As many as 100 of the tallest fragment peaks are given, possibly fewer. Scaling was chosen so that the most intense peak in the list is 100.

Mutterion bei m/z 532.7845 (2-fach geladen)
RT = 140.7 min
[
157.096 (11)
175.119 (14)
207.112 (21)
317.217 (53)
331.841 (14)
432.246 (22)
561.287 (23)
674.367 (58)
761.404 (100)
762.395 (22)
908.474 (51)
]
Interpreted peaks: b2 157.096, y3 317.217, y4 432.246, y5 561.287, y6 674.367, y7 761.404, y8 908.474
Matches:
- GVFSLEDGLK, 99%
PTMs: none
Intensity explained: 82%
Neutral mass: 1063.554 Da
Peptide ends: one end was not made by the enzyme

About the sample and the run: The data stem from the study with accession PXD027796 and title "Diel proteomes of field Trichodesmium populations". Proteolysis was carried out with trypsin. Recorded on Q Exactive HF.